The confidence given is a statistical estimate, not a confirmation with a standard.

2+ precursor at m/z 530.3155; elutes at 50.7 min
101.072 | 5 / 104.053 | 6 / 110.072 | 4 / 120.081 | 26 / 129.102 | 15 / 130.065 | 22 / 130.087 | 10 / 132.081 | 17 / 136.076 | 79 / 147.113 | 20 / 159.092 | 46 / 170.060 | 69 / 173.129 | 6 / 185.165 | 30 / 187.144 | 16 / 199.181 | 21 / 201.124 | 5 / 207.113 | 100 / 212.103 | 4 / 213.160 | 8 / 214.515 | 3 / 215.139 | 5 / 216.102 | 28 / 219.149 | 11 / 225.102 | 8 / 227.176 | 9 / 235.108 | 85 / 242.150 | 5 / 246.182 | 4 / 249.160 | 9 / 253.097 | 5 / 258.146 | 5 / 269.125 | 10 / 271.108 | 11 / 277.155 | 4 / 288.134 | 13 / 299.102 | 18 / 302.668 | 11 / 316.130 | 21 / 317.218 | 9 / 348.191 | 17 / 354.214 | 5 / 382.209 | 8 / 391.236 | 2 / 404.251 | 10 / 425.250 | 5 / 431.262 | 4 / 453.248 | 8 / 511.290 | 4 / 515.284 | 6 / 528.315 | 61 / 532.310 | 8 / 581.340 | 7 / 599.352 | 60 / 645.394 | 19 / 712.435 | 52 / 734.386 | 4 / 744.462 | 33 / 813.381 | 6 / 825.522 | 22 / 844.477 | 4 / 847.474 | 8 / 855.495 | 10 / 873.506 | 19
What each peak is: 147.113 [y1 +K], 317.218 [y3 +GL], 431.262 [y4 +N], 528.315 [y5 +P], 599.352 [y6 +A], 712.435 [y7 +I], 825.522 [y8 +I], 235.108 [b2 +AY], 348.191 [b3 +I], 532.310 [b5 +IA], 129.102 [y1-H2O], 130.087 [y1-NH3], 511.290 [y5-NH3], 207.113 [a2], 199.181 [int(II-CO)], 212.103 [int(PN)], 227.176 [int(II)], 249.160 [int(YI-CO)], 269.125 [int(PNG)], 277.155 [int(YI)], 382.209 [int(PNGL)], 136.076 [immonium Y]
Interpretation: AYIIAPNGLK - almost certain, 99%
Modifications: none | Matched intensity: 52% | Backbone bonds with an ion: 7 of 9 | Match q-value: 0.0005 | Observed mass: 1058.616 Da | Order not fixed by the main ion series: A1-Y2, G8-L9

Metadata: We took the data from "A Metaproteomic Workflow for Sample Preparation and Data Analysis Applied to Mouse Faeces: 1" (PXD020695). Enzymatic digestion was performed using trypsin. The measurements used Q Exactive HF as the mass spectrometer and HCD for fragmentation.